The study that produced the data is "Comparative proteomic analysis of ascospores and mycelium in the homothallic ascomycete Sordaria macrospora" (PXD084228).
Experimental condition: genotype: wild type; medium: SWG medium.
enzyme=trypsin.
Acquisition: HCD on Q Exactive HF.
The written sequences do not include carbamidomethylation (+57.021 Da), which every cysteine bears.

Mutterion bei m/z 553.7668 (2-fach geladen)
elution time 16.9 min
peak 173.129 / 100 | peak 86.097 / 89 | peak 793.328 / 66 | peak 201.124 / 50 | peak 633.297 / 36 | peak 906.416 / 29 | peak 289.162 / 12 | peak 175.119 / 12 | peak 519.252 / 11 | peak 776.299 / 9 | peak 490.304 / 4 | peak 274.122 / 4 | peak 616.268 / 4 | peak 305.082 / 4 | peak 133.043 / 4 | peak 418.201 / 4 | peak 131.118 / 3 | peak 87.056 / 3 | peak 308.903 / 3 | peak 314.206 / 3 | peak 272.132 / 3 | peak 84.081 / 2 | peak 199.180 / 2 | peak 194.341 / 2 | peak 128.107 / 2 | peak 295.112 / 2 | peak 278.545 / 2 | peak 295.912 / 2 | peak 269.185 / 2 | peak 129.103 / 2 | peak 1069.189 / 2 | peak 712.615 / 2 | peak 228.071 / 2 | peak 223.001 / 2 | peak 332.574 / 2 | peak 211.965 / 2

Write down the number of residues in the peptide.
It has 9 residues.

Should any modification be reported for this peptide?
None.

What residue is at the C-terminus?
It is arginine (R).

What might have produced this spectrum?
SLICNTENR
P(correct): 99%

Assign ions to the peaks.
86.097 (Imm-L/I) | 87.056 (Imm-N) | 133.043 (Imm-C(cam)) | 173.129 (a2) | 175.119 (y1) | 201.124 (b2) | 272.132 (y2-NH3) | 274.122 (internal IC) | 289.162 (y2) | 314.206 (b3) | 418.201 (y3) | 519.252 (y4) | 616.268 (y5-NH3) | 633.297 (y5) | 776.299 (y6-NH3) | 793.328 (y6) | 906.416 (y7)

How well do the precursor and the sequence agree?
Error +0.4 ppm vs. calculated m/z 553.7666.